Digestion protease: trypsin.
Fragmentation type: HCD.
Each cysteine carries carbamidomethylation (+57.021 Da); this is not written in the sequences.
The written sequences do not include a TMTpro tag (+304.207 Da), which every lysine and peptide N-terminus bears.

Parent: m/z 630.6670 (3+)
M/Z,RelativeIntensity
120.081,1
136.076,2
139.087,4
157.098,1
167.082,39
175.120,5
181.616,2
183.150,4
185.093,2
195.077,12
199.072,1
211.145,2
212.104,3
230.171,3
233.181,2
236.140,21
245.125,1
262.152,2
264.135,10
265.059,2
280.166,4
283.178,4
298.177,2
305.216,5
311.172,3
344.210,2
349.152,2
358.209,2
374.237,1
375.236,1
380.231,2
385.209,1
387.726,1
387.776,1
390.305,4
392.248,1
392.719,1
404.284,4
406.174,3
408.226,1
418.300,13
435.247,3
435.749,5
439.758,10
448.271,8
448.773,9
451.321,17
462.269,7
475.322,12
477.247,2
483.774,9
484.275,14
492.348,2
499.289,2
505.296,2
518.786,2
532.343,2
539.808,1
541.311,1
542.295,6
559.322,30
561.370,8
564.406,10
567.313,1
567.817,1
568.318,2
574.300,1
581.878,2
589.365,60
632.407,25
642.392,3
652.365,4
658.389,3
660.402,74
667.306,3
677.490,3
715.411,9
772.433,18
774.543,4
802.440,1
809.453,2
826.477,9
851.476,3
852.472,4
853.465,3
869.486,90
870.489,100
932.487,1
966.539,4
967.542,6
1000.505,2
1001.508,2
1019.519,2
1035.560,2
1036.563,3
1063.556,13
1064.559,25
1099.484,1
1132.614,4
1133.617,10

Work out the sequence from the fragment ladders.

From precursor m/z 630.6670 and charge 3+, the neutral mass comes to 1888.979 Da.

The y ions, taken from the C-terminus, build up from water plus a proton (19.018):
y1 175.120: +156.102 = R
y2 262.152: +87.032 = S
y3 375.236: +113.084 = L/I
y4 462.269: +87.033 = S
y5 559.322: +97.053 = P
y6 658.389: +99.067 = V
y7 715.411: +57.022 = G
y8 772.433: +57.022 = G
y9 869.486: +97.053 = P
y10 966.539: +97.053 = P
From the last y ion to the intact peptide (MH+): 923.45 = residues not identified by this step

b fragments, read from the N-terminus, starting with one proton (1.007):
b1 418.300: +417.293 = L/I with the terminal +304.21
b2 475.322: +57.022 = G
b3 589.365: +114.043 = N
b4 660.402: +71.037 = A

The complement of y 966.539 lies 264.05 from b 660.402: residues not identified by this step

From these steps alone: LGNA[264.05 Da]PPGGVPSLSR. L is written for L/I.

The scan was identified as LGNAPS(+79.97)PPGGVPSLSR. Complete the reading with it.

PS(+79.97) accounts for the 264.05 gap (calc. 264.051).
Its calculated mass is 1888.973 Da, and the precursor gives 1888.979.

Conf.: high
Annotated peaks: 157.098 = internal GV, 167.082 = internal PS-18, 175.120 = y1, 185.093 = internal PS, 212.104 = internal PGG, 245.125 = y2-17, 262.152 = y2, 265.059 = internal PS(+79.97), 280.166 = y5(2+), 298.177 = internal PSL, 305.216 = whole tag, 311.172 = internal PGGV, 358.209 = y7(2+), 375.236 = y3, 385.209 = internal PSLS, 390.305 = a1, 408.226 = internal PPGGV, 418.300 = b1, 435.247 = y9(2+), 462.269 = y4, 475.322 = b2, 483.774 = y10(2+), 541.311 = y5-18, 542.295 = y5-17, 559.322 = y5, 561.370 = a3, 589.365 = b3, 632.407 = a4, 642.392 = b4-18, 658.389 = y6, 660.402 = b4, 715.411 = y7, 772.433 = y8, 826.477 = b6-98, 851.476 = y9-18, 869.486 = y9, 870.489 = y9+i, 966.539 = y10, 1035.560 = y11-98, 1132.614 = y12-98